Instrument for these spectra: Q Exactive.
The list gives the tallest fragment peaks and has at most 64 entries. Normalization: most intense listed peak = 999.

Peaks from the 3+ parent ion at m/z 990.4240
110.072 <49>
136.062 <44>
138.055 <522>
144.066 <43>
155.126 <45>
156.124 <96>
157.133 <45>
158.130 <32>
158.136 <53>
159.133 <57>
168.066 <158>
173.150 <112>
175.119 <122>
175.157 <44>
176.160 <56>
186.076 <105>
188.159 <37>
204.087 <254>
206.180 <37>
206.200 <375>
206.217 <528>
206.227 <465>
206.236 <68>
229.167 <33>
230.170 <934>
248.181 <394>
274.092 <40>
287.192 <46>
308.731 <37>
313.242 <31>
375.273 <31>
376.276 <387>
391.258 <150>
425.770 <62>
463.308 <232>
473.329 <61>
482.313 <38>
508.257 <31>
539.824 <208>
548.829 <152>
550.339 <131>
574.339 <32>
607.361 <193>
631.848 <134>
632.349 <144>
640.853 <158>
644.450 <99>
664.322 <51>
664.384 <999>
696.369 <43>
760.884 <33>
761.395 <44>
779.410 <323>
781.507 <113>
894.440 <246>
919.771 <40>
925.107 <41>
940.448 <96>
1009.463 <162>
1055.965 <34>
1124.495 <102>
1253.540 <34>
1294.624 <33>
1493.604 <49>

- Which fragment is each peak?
  664.384 (y5); 230.170 (whole tag); 376.276 (y1); 779.410 (y6); 894.440 (y7); 463.308 (y2); 539.824 (b6-H3PO4²⁺); 607.361 (y4); 1009.463 (y8); 391.258 (b3²⁺); 550.339 (y3); 781.507 (b3); 1124.495 (y9); 644.450 (b2); 425.770 (b4-H3PO4²⁺); 1493.604 (y12-H2O); 110.072 (Imm-H); 287.192 (b1); 761.395 (y6-H2O); 482.313 (b5-H3PO4²⁺); 1253.540 (y10)

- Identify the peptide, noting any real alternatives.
  #1 [TMT6plex]-GK[TMT6plex]HS[Phospho]LDS[Phospho]DEEEDDDDGGSSK[TMT6plex] | high